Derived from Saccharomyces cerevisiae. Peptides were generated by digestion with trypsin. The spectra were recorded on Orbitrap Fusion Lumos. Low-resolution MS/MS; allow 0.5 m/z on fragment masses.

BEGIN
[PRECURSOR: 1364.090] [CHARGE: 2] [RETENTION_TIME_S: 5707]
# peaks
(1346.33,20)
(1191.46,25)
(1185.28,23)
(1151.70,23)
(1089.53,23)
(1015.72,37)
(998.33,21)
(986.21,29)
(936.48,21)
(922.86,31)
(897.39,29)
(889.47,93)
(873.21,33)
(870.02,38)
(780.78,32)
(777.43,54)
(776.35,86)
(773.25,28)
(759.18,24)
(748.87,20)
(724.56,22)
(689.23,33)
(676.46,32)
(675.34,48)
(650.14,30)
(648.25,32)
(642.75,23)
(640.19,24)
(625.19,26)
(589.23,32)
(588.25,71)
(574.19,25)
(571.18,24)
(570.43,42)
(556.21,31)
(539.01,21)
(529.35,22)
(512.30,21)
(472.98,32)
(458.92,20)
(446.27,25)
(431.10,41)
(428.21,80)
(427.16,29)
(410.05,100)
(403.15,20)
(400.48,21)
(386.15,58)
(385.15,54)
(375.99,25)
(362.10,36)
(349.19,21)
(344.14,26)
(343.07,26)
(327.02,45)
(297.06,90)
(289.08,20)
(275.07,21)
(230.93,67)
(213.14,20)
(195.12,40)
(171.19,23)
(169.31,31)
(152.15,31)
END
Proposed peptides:
#1 ETNTQGQLDDDEDDDFLTSGQQQK 99%
Modified residues: none | Elemental formula: C109H167N31O51 | Calculated mass: 2726.1427 Da | Share of listed intensity explained: 36% | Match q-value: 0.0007 | Species: Saccharomyces cerevisiae | Stretches of unproven order: E1-T2, N3-T4, G6-Q7, L8-D14, D15-F16, G20-Q21, Q23-K24
Ions assigned: [(275.07, "y_2"), (403.15, "y_3"), (588.25, "y_5"), (675.34, "y_6"), (776.35, "y_7"), (889.47, "y_8"), (1151.70, "y_10"), (230.93, "b_2"), (446.27, "b_4"), (574.19, "b_5"), (759.18, "b_7"), (385.15, "y_3-18"), (213.14, "b_2-18"), (327.02, "b_3-18"), (428.21, "b_4-18"), (556.21, "b_5-18"), (589.23, "y_5 iso1"), (777.43, "y_7 iso1")]